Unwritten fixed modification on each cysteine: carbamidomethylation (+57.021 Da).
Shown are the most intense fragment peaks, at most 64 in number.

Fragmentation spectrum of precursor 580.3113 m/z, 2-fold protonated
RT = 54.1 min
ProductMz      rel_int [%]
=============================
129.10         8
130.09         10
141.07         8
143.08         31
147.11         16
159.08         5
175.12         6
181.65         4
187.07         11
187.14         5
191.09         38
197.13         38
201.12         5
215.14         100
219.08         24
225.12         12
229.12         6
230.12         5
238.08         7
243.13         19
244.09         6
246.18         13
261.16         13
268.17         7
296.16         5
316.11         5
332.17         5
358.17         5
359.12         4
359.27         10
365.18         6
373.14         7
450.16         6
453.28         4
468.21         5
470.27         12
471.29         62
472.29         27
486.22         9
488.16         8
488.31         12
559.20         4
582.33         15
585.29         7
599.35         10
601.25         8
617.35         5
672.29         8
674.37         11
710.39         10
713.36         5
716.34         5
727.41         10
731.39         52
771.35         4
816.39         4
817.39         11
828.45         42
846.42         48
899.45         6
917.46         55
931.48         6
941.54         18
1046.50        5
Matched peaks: 471.29: y5 | 828.45: y8 | 191.09: a2 | 219.08: b2 | 941.54: y9 | 147.11: y1 | 582.33: y6-NH3 | 261.16: y3 | 727.41: y7 | 130.09: y1-NH3 | 599.35: y6 | 710.39: y7-NH3 | 129.10: y1-H2O | 268.17: internal PLG | 899.45: b8 | 332.17: b3 | 358.17: internal TQQ
ID: SMITQQPLGGK
Confidence in the match: very high, 99%
Mods: none
Precursor error: +1.2 ppm
Intensity explained: 32%
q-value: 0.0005
Protein: DNA-directed RNA polymerase subunit beta (rpoB, P9WGY9)
Residues: 1050-1060
Peptide ends: one end was not made by the enzyme
Residues the ladder does not order: S1-M2, P7-L8

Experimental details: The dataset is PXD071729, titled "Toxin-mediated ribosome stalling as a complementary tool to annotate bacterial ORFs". Taxonomy: Mycobacterium tuberculosis H37Rv. The protease here was trypsin. The mass spectrometer used for acquisition was Orbitrap Eclipse.